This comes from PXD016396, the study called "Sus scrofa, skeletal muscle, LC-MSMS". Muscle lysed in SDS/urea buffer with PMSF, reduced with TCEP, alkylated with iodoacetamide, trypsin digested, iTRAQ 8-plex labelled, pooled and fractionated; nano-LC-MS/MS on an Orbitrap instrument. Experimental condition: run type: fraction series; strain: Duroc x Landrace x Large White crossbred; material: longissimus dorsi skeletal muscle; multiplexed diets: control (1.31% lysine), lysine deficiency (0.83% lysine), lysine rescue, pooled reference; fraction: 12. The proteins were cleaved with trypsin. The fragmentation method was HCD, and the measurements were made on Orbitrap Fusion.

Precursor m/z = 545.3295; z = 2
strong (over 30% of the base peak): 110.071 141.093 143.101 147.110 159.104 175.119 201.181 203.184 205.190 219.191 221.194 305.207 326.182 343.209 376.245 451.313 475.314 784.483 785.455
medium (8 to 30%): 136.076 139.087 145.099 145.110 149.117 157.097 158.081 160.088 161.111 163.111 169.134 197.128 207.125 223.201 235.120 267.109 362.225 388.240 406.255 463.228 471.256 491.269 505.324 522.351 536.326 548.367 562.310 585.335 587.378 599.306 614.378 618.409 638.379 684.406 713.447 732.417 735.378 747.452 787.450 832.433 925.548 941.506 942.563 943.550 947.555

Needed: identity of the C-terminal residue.
The residue is arginine (R).

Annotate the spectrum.
175.119	y1
343.209	y3
585.335	y5
684.406	y6
406.255	b1
505.324	b2
618.409	b3
747.452	b4
326.182	y3-NH3
536.326	precursor-H2O^2

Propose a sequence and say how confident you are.
(+304.21)-TVLEPAR
Assignment confidence: fairly high, 95%
Also possible: nothing close